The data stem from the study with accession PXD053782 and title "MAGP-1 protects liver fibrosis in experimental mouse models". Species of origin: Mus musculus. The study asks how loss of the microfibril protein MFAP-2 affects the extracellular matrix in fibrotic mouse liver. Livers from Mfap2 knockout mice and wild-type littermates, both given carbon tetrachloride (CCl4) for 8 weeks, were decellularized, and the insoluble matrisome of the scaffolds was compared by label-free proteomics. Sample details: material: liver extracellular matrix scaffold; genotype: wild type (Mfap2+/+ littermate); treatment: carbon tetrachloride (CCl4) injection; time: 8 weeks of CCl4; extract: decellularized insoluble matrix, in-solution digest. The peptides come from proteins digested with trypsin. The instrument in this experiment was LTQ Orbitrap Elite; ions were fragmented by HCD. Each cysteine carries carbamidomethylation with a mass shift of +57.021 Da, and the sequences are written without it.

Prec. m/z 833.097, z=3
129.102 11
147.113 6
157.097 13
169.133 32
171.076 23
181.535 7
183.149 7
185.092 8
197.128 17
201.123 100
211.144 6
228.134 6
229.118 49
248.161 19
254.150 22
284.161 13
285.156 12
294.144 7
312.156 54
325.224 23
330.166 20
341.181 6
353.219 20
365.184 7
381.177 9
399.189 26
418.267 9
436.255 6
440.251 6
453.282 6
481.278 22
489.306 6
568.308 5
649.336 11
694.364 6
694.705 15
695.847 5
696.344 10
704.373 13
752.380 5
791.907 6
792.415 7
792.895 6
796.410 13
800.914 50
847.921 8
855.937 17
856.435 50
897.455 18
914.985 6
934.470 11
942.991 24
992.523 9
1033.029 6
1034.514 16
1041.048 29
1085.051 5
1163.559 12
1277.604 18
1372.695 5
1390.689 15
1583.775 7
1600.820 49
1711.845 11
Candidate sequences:
  N(+0.98)LTSPVGVQPILNEHTFCAGLTK (confident, 98%)
Modifications: deamidation on N1; Molecular formula: C110H177N29O35S; Monoisotopic mass: 2496.2683 Da; Explained intensity: 85%; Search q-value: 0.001; Protein's organism: Mus musculus
Matched peaks: y1 (147.11) | y2 (248.16) | y4 (418.27) | y5 (489.31) | y6 (649.34) | y7 (796.41) | y9 (1034.51) | y10 (1163.56) | y11 (1277.60) | y12 (1390.69) | y12++ (695.85) | y13++ (752.38) | y17++ (942.99) | y18++ (992.52) | y19++ (1041.05) | b2 (229.12) | b3 (330.17) | b9 (897.46) | b15 (1600.82) | b15++ (800.91) | y1-H2O (129.10) | y12-H2O (1372.70) | y14-NH3 (1583.78) | y15-NH3 (1711.85) | y15-H2O++ (855.94) | y15-NH3++ (856.44) | y17-NH3++ (934.47) | b3-H2O (312.16) | b4-H2O (399.19) | b15-H2O++ (791.91) | b15-NH3++ (792.42) | a2 (201.12) | int. VG (157.10) | int. PV-CO (169.13) | int. PI-CO (183.15) | int. SP (185.09) | int. PV (197.13) | int. PI (211.14) | int. VQ (228.13) | int. PVG (254.15) | int. SPV (284.16) | int. GVQ (285.16) | int. SPVG (341.18) | int. PVGV (353.22) | int. PVGVQ (481.28) | int. PILNEH (704.37)